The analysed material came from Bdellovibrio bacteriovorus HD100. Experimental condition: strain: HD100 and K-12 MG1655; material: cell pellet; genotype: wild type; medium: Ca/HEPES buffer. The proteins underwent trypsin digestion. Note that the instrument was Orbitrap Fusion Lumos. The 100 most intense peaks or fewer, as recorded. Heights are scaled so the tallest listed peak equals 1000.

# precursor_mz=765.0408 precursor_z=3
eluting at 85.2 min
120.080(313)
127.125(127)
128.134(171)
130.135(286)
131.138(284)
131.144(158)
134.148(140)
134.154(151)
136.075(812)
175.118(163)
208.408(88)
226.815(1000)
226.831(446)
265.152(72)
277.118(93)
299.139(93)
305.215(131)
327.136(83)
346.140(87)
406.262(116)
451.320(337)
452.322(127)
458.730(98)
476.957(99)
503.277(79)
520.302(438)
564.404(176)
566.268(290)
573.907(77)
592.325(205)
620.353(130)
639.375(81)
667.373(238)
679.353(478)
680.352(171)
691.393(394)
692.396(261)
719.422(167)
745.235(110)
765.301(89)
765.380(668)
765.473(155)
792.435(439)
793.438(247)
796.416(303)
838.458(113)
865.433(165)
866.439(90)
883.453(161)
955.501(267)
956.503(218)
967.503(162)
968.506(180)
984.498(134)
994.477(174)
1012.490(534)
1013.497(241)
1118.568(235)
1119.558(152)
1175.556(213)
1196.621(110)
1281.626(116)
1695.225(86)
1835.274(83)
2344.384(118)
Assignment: (tmtpro)-TNFESEYYYLLNNYR
Certainty: 0.99
Modified residues: a TMTpro tag on the N-terminus
Formula: C100[13C]7H150N22[15N]2O32
Error: -0.8 ppm
Intensity explained: 59%
Taxon: Bdellovibrio bacteriovorus
Order not shown by the fragments: N12-Y14
Fragment matches: 120.080 (imm F), 127.125 (tag reporter), 128.134 (tag reporter), 130.135 (tag reporter), 131.138 (tag reporter), 131.144 (tag reporter), 134.148 (tag reporter), 134.154 (tag reporter), 136.075 (imm Y), 175.118 (y_1), 277.118 (internal FE), 299.139 (internal YY-CO), 305.215 (whole tag), 327.136 (internal YY), 406.262 (b_1), 503.277 (b_2-NH3), 520.302 (b_2), 566.268 (y_4), 639.375 (a_3), 667.373 (b_3), 679.353 (y_5), 680.352 (y_5 iso1), 792.435 (y_6), 793.438 (y_6 iso1), 796.416 (b_4), 865.433 (b_5-H2O), 866.439 (b_5-H2O iso1), 883.453 (b_5), 955.501 (y_7), 956.503 (y_7 iso1), 984.498 (a_6), 994.477 (b_6-H2O), 1012.490 (b_6), 1013.497 (b_6 iso1), 1118.568 (y_8), 1175.556 (b_7), 1281.626 (y_9)